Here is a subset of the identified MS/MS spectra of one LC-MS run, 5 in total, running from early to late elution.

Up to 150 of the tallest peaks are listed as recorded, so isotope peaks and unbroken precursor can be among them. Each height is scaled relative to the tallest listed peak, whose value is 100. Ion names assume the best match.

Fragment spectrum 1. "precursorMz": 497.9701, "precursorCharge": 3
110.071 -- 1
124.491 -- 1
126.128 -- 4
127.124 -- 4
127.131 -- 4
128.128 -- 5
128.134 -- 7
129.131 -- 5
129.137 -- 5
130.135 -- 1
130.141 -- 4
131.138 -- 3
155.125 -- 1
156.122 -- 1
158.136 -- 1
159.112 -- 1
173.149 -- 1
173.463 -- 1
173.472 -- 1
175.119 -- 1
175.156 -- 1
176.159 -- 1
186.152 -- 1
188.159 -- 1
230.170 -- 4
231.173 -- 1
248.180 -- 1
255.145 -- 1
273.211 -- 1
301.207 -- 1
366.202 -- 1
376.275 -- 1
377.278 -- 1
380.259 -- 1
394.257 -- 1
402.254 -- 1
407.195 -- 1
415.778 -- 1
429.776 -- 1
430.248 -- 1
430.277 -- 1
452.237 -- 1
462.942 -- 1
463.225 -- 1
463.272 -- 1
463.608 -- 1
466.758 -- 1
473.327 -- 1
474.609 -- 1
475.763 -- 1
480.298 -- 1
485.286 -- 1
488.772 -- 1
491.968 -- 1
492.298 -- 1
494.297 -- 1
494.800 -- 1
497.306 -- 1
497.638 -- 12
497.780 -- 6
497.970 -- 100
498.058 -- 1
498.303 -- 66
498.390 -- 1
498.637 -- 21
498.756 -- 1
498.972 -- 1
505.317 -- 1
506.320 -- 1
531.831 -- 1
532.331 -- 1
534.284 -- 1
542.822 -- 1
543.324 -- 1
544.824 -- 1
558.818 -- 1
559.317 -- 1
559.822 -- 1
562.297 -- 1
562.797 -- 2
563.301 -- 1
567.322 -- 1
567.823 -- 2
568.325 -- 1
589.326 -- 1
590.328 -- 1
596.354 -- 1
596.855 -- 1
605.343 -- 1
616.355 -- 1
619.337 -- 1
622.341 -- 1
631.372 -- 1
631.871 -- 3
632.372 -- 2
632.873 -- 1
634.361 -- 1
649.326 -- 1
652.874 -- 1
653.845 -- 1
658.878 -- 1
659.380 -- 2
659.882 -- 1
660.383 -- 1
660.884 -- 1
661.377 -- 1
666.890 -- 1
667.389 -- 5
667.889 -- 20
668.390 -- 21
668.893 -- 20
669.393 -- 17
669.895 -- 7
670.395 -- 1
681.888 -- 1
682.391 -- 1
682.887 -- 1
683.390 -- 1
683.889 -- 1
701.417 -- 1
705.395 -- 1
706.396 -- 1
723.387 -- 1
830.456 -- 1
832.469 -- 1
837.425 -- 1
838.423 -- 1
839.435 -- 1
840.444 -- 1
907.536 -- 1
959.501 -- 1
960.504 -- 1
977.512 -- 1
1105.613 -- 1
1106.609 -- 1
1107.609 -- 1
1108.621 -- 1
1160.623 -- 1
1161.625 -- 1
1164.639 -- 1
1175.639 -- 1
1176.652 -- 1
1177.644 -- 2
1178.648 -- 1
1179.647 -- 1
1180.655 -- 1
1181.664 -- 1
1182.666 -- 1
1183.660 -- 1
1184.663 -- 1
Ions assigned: 376.275: y1, 505.317: y2, 634.361: y3, 705.395: y4, 531.831: y5^2, 596.354: y6^2, 301.207: b1, 430.248: b2, 394.257: b3^2, 429.776: b4^2, 494.297: b5^2, 558.818: b6^2, 616.355: y3-H2O, 485.286: b5-H2O^2, 273.211: a1, 402.254: a2, 491.968: prec-H2O^3, 497.970: prec^3, 230.170: intact tag, 126.128: reporter, 127.124: reporter, 127.131: reporter, 128.128: reporter, 128.134: reporter, 129.131: reporter, 129.137: reporter, 130.135: reporter, 130.141: reporter, 131.138: reporter, 231.173: intact tag isotope, 377.278: y1 isotope, 430.277: b4^2 isotope, 492.298: prec-H2O^3 isotope, 494.800: b5^2 isotope, 498.303: prec^3 isotope, 498.637: prec^3 2nd isotope, 498.972: prec^3 3rd isotope, 506.320: y2 isotope, 532.331: y5^2 isotope, 559.317: b6^2 isotope, 559.822: b6^2 2nd isotope, 596.855: y6^2 isotope, 706.396: y4 isotope
Peptide: [+229.1629]-AEK[+229.1629]AEEK[+229.1629] (0.90)
Calculated mass: 1490.8913 Da; Error: -1.9 ppm; Protein match: Meiotic expression up-regulated protein 6 PH domain-containing protein (CTHT_0073550, G0SHV9); Location: 510-516; Observed mass: 1490.888 Da

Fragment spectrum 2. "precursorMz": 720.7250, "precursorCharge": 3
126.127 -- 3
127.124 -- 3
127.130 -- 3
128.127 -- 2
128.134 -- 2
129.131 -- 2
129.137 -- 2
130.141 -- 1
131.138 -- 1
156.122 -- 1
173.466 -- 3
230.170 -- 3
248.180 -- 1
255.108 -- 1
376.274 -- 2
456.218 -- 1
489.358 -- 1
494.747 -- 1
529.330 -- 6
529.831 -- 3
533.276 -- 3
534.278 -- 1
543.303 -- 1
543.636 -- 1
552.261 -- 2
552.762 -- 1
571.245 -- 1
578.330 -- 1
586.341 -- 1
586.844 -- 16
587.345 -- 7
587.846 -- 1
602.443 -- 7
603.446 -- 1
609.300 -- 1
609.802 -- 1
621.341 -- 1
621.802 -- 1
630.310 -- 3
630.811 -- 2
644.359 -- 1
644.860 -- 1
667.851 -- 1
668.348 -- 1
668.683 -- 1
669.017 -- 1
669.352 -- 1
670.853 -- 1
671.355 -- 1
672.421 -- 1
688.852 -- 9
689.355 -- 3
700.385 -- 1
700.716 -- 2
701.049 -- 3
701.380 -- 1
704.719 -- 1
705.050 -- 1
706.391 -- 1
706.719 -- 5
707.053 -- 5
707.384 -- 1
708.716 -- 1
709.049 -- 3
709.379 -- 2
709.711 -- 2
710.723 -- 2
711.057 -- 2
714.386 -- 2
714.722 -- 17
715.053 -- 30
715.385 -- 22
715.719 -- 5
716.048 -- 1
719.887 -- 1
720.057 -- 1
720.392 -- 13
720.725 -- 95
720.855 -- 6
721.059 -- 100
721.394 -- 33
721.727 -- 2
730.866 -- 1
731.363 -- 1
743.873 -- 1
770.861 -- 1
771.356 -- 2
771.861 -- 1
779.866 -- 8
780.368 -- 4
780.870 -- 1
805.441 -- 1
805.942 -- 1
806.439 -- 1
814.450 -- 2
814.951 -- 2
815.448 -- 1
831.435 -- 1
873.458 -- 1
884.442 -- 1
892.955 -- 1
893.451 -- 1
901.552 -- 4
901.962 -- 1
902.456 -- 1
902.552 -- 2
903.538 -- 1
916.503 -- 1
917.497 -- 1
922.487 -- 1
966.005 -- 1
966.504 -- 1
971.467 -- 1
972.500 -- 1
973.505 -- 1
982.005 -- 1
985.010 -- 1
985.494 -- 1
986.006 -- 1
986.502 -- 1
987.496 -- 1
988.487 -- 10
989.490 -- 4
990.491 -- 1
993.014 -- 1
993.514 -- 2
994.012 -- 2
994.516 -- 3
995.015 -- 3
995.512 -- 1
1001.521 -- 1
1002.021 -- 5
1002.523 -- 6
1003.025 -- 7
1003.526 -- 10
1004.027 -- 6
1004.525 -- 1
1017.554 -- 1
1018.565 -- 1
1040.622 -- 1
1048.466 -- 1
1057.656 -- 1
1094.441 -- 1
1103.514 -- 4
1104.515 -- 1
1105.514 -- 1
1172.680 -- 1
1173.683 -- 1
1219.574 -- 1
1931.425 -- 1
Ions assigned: 376.274: y1, 489.358: y2, 602.443: y3, 901.552: y6, 1057.656: y7, 529.330: y7^2, 1172.680: y8, 586.844: y8^2, 644.359: y9^2, 814.450: y12^2, 543.303: y12^3, 922.487: y14^2, 533.276: b3, 873.458: b6, 988.487: b7, 494.747: b7^2, 1103.514: b8, 552.261: b8^2, 630.310: b9^2, 779.866: b12^2, 892.955: b14^2, 1040.622: y7-NH3, 578.330: y8-NH3^2, 805.441: y12-H2O^2, 805.942: y12-NH3^2, 971.467: b7-NH3, 621.802: b9-NH3^2, 770.861: b12-H2O^2, 771.356: b12-NH3^2, 884.442: b14-NH3^2, 714.722: prec-H2O^3, 715.053: prec-NH3^3, 720.725: prec^3, 456.218: internal PSRD, 571.245: internal PSRDD, 230.170: intact tag, 126.127: reporter, 127.124: reporter, 127.130: reporter, 128.127: reporter, 128.134: reporter, 129.131: reporter, 129.137: reporter, 130.141: reporter, 131.138: reporter, 529.831: y7^2 isotope, 534.278: b3 isotope, 543.636: y12^3 isotope, 552.762: b8^2 isotope, 587.345: y8^2 isotope, 587.846: y8^2 2nd isotope, 603.446: y3 isotope, 630.811: b9^2 isotope, 644.860: y9^2 isotope, 715.385: prec-NH3^3 isotope, 715.719: prec-NH3^3 2nd isotope, 716.048: prec-NH3^3 3rd isotope, 721.059: prec^3 isotope, 721.394: prec^3 2nd isotope, 721.727: prec^3 3rd isotope, 771.861: b12-NH3^2 isotope, 780.368: b12^2 isotope, 780.870: b12^2 2nd isotope, 806.439: y12-NH3^2 isotope, 814.951: y12^2 isotope, 815.448: y12^2 2nd isotope, 902.552: y6 isotope, 989.490: b7 isotope, 990.491: b7 2nd isotope, 1104.515: b8 isotope, 1105.514: b8 2nd isotope, 1173.683: y8 isotope
Peptide: [+229.1629]-SSEPSRDDRPSDIIK[+229.1629] (0.99)
Calculated mass: 2159.1588 Da; Error: -2.6 ppm; Protein match: Putative actin binding protein (CTHT_0059400, G0SER2); Location: 249-263; Observed mass: 2159.153 Da

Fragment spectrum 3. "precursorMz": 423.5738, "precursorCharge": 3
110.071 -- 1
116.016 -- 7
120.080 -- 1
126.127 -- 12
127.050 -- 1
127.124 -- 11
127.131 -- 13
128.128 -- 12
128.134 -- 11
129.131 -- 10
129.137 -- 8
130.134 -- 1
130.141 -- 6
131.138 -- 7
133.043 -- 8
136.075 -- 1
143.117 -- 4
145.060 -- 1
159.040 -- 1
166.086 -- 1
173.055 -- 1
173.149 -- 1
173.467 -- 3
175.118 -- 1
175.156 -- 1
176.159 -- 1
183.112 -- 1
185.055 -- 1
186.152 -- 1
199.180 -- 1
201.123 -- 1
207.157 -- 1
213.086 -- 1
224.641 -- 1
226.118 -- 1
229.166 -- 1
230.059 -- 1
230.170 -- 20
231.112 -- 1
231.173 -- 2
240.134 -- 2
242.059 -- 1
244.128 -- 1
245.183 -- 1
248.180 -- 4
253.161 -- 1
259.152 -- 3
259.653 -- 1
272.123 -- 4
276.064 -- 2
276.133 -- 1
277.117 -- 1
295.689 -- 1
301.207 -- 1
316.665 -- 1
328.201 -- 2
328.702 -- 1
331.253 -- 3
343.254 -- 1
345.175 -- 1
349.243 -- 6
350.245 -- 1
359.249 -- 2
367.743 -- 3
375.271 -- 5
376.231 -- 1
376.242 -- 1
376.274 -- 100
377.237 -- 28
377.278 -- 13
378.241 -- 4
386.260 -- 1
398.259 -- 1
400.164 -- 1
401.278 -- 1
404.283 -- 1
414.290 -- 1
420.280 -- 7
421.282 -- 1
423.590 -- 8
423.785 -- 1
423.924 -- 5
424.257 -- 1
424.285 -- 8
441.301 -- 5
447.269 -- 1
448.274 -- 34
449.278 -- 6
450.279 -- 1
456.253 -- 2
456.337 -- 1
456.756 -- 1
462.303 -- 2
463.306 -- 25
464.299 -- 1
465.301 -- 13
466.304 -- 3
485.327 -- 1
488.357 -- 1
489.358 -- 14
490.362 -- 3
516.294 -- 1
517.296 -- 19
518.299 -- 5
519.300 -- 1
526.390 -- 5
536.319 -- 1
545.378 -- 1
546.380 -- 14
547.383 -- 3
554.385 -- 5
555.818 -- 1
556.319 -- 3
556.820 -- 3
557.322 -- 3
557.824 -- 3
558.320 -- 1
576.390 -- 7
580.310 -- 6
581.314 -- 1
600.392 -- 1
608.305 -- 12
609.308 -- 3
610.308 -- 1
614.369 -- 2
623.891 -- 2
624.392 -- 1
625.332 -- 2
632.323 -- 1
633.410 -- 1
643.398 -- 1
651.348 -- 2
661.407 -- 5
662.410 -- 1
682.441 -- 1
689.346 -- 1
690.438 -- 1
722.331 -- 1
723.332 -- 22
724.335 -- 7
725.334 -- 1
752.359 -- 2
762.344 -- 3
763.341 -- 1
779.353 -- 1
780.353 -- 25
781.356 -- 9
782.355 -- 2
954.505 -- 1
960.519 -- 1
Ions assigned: 376.274: y1, 489.358: y2, 245.183: y2^2, 546.380: y3, 661.407: y4, 377.237: b1, 448.274: b2, 608.305: b3, 723.332: b4, 780.353: b5, 359.249: y1-NH3, 643.398: y4-H2O, 762.344: b5-H2O, 349.243: a1, 420.280: a2, 580.310: a3, 752.359: a5, 145.060: internal DG-CO, 173.055: internal DG, 276.064: internal C[+57.0215]D, 120.080: immonium F, 133.043: immonium C(cam), 230.170: intact tag, 126.127: reporter, 127.124: reporter, 127.131: reporter, 128.128: reporter, 128.134: reporter, 129.131: reporter, 129.137: reporter, 130.134: reporter, 130.141: reporter, 131.138: reporter, 231.173: intact tag isotope, 350.245: a1 isotope, 377.278: y1 isotope, 378.241: b1 isotope, 421.282: a2 isotope, 449.278: b2 isotope, 450.279: b2 2nd isotope, 490.362: y2 isotope, 547.383: y3 isotope, 581.314: a3 isotope, 609.308: b3 isotope, 610.308: b3 2nd isotope, 662.410: y4 isotope, 724.335: b4 isotope, 725.334: b4 2nd isotope, 763.341: b5-H2O isotope, 781.356: b5 isotope, 782.355: b5 2nd isotope
Peptide: [+229.1629]-FAC[+57.0215]DGLK[+229.1629] (0.99)
Calculated mass: 1267.7000 Da; Error: -0.4 ppm; Protein match: NADH-ubiquinone oxidoreductase 78 kDa subunit, mitochondrial (CTHT_0005960, G0RYA1); Location: 304-310; Observed mass: 1267.700 Da

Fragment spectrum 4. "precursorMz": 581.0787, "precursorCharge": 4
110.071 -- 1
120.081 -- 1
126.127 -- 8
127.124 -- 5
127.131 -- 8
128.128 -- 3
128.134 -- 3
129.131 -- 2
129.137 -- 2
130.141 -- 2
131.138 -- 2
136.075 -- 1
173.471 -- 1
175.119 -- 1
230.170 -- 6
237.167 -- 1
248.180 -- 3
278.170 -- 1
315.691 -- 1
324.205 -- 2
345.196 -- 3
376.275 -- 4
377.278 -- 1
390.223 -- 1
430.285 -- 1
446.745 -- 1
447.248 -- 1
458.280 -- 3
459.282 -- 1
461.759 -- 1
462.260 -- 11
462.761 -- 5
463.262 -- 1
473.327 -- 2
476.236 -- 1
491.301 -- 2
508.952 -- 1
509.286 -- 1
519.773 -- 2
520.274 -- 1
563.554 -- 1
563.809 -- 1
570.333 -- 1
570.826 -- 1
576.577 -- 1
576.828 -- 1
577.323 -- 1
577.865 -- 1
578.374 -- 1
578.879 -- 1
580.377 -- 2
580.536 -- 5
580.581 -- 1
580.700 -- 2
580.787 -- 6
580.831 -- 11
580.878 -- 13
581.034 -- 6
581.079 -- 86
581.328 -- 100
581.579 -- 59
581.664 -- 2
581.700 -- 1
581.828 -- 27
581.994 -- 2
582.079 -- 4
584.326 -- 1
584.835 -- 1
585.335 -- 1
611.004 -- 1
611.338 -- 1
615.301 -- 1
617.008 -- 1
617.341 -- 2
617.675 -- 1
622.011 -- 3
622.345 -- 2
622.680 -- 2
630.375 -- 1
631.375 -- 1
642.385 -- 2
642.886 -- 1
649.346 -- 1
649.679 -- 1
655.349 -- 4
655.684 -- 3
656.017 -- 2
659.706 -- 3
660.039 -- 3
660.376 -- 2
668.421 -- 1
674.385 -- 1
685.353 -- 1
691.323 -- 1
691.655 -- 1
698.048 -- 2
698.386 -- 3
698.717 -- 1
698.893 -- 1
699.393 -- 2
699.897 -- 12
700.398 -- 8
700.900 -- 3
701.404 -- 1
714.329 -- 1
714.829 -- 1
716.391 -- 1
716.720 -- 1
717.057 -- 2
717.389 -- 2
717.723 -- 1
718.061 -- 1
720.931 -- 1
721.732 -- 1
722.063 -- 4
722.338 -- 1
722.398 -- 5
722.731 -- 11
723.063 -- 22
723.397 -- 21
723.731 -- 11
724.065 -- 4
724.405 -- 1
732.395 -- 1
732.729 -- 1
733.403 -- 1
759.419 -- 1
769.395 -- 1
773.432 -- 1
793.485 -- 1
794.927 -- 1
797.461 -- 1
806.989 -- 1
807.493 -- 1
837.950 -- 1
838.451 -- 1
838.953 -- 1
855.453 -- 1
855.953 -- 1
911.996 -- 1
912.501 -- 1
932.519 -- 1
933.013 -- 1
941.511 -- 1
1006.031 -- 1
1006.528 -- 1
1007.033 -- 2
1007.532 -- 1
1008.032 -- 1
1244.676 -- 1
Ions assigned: 376.275: y1, 491.301: y2, 324.205: y3^2, 462.260: y5^2, 519.773: y6^2, 508.952: y8^3, 932.519: y11^2, 622.011: y11^3, 659.706: y12^3, 345.196: b1, 458.280: b2, 668.421: b4, 797.461: b5, 577.865: b6^2, 642.385: b7^2, 699.897: b8^2, 773.432: b9^2, 837.950: b10^2, 611.004: b11^3, 649.346: b12^3, 630.375: y3-NH3, 315.691: y3-NH3^2, 759.419: y4-NH3, 430.285: a2, 576.577: prec-H2O^4, 576.828: prec-NH3^4, 581.079: prec^4, 941.511: internal PLEK[+229.1629]ED, 120.081: immonium F, 230.170: intact tag, 126.127: reporter, 127.124: reporter, 127.131: reporter, 128.128: reporter, 128.134: reporter, 129.131: reporter, 129.137: reporter, 130.141: reporter, 131.138: reporter, 377.278: y1 isotope, 459.282: b2 isotope, 462.761: y5^2 isotope, 463.262: y5^2 2nd isotope, 509.286: y8^3 isotope, 520.274: y6^2 isotope, 581.328: prec^4 isotope, 581.579: prec^4 2nd isotope, 581.828: prec^4 3rd isotope, 611.338: b11^3 isotope, 622.345: y11^3 isotope, 622.680: y11^3 2nd isotope, 631.375: y3-NH3 isotope, 642.886: b7^2 isotope, 649.679: b12^3 isotope, 660.039: y12^3 isotope, 660.376: y12^3 2nd isotope, 700.398: b8^2 isotope, 700.900: b8^2 2nd isotope, 701.404: b8^2 3rd isotope, 838.451: b10^2 isotope, 838.953: b10^2 2nd isotope, 933.013: y11^2 isotope
Peptide: [+229.1629]-DIPLEK[+229.1629]EDFERDK[+229.1629] (0.99)
Calculated mass: 2320.2883 Da; Error: -1.1 ppm; Protein match: Sterol 24-C-methyltransferase (CTHT_0006340, G0RYD9); Location: 7-19; Observed mass: 2320.286 Da

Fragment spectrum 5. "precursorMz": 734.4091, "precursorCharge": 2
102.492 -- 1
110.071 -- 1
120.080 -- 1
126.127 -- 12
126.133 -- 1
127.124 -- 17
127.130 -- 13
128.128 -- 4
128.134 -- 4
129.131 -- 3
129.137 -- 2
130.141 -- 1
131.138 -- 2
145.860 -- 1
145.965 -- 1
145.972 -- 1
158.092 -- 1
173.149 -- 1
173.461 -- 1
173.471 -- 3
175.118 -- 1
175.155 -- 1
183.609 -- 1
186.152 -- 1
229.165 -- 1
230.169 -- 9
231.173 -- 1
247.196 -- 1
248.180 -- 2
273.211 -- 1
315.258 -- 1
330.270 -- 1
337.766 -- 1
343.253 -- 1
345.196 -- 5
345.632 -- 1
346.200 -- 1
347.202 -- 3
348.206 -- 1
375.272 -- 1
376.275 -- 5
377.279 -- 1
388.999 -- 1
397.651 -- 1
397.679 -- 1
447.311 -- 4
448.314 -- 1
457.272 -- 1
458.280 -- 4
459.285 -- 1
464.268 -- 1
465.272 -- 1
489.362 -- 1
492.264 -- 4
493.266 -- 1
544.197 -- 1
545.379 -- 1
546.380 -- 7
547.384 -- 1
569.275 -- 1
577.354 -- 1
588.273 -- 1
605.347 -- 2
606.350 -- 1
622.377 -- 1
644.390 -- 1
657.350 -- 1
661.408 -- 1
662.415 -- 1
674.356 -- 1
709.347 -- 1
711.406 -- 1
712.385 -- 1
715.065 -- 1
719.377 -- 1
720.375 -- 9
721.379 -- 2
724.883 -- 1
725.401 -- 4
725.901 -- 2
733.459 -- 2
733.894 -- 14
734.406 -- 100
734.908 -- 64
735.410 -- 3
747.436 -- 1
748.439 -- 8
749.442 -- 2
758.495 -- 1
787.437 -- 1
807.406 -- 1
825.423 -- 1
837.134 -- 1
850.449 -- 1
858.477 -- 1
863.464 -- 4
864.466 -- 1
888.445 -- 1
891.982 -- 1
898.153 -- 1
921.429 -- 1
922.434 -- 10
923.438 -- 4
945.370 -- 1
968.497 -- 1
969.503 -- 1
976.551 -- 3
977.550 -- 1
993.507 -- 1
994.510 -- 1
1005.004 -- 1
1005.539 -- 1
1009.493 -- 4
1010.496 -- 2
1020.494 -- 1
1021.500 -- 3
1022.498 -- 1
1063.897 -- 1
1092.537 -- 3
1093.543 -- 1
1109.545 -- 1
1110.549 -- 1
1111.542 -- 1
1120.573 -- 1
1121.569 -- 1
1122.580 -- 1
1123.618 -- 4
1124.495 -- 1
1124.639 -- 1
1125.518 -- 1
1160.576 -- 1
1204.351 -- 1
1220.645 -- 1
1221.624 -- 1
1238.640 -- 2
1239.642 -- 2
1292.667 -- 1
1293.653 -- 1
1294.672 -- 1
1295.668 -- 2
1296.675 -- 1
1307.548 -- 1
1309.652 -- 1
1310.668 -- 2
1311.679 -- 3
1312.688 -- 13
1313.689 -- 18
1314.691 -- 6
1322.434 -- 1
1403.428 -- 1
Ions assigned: 376.275: y1, 447.311: y2, 546.380: y3, 661.408: y4, 748.439: y5, 863.464: y6, 976.551: y7, 1123.618: y8, 345.196: b1, 492.264: b2, 605.347: b3, 720.375: b4, 807.406: b5, 922.434: b6, 1021.500: b7, 1092.537: b8, 464.268: a2, 577.354: a3, 993.507: a7, 725.401: prec-H2O^2, 734.406: prec^2, 120.080: immonium F, 230.169: intact tag, 126.127: reporter, 126.133: reporter, 127.124: reporter, 127.130: reporter, 128.128: reporter, 128.134: reporter, 129.131: reporter, 129.137: reporter, 130.141: reporter, 131.138: reporter, 231.173: intact tag isotope, 346.200: b1 isotope, 377.279: y1 isotope, 448.314: y2 isotope, 465.272: a2 isotope, 493.266: b2 isotope, 547.384: y3 isotope, 606.350: b3 isotope, 662.415: y4 isotope, 721.379: b4 isotope, 725.901: prec-H2O^2 isotope, 734.908: prec^2 isotope, 735.410: prec^2 2nd isotope, 749.442: y5 isotope, 864.466: y6 isotope, 923.438: b6 isotope, 977.550: y7 isotope, 994.510: a7 isotope, 1022.498: b7 isotope, 1093.543: b8 isotope
Peptide: [+229.1629]-DFLDSDVAK[+229.1629] (0.99)
Calculated mass: 1466.8023 Da; Error: +0.9 ppm; Protein match: Reverse transcriptase domain-containing protein (CTHT_0008870, G0S062); Location: 242-250; Observed mass: 1466.804 Da
Probable second peptide in the scan: [+229.1629]-IDSELAFDTAR (2+), giving 175.118: y1, 347.202: y3, 458.280: b2, 674.356: b4, 787.437: b5, 858.477: b6, 1005.539: b7, 1009.493: y9, 1120.573: b8, 1221.624: b9

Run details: Sample species: Thermochaetoides thermophila. Sample conditions: strain: CGMCC 3.17990; material: mycelium; medium: CCM medium; time: 3 days growth; temperature: 30, 50 and 55 °C mixed in one TMT set; fraction: 8. Proteins were cut into peptides with trypsin. The peptide ions were fragmented by HCD; the mass spectrometer was Q Exactive Plus.